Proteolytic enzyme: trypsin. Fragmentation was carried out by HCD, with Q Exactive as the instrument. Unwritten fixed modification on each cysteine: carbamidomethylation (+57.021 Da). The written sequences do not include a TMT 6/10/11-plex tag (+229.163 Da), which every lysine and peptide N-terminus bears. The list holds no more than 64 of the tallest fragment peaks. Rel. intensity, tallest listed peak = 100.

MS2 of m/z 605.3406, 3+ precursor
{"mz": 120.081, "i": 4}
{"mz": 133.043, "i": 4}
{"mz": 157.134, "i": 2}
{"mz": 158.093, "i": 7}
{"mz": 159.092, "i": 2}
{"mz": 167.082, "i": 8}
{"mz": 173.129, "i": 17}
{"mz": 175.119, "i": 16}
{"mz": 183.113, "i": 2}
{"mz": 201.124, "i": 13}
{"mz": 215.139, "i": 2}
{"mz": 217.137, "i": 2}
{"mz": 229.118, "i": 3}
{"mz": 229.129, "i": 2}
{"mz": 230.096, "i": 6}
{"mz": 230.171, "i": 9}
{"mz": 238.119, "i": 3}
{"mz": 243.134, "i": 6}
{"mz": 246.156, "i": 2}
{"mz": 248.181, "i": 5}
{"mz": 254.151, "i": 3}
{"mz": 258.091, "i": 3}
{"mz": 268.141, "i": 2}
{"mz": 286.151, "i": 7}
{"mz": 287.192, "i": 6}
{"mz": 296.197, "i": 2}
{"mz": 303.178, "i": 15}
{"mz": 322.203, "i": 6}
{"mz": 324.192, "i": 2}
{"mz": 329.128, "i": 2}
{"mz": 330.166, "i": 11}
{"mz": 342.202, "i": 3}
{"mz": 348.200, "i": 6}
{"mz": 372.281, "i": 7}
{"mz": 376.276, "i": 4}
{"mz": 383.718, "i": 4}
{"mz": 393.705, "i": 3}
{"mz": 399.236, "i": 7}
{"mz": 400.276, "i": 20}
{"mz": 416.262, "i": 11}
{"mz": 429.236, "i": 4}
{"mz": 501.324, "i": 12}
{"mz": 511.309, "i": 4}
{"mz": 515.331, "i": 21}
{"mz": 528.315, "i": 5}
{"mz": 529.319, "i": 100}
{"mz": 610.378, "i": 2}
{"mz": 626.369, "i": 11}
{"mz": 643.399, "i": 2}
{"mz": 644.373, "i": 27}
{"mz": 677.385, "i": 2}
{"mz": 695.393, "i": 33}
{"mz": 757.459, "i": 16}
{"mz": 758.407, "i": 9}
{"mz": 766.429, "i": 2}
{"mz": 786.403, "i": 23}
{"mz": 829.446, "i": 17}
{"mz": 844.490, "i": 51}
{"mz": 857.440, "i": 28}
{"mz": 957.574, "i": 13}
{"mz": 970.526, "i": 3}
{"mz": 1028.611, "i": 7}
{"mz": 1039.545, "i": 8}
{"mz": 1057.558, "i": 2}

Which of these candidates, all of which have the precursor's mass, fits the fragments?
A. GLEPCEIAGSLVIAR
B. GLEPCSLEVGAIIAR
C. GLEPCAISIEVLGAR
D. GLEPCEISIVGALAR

Answer: C
Matched b and y ion counts: 8 for A, 8 for B, 18 for C and 8 for D.

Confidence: 0.99
Peaks accounted for: 529.319 [b3], 844.490 [y8], 857.440 [b6], 644.373 [y6], 786.403 [b5], 515.331 [y5], 400.276 [b2], 829.446 [a6], 173.129 [IS-28 internal], 757.459 [y7], 175.119 [y1], 303.178 [y3], 201.124 [IS internal], 957.574 [y9], 501.324 [a3], 330.166 [SIE internal], 416.262 [y4], 626.369 [b4], 758.407 [a5], 230.171 [intact tag], 1039.545 [b8-18], 372.281 [a2], 1028.611 [y10], 158.093 [y1-17], 399.236 [y4-17], 286.151 [y3-17], 243.134 [LE internal], 287.192 [b1], 230.096 [PC-28 internal], 429.236 [y12^3+], 511.309 [b3-18], 133.043 [imm. C(cam)], 258.091 [PC internal], 229.118 [EV internal], 970.526 [b7], 342.202 [IEV internal], 246.156 [y2], 215.139 [LE-28 internal], 1057.558 [b8], 183.113 [IS-18 internal], 229.129 [y2-17], 329.128 [PCA internal], 324.192 [IEV-18 internal]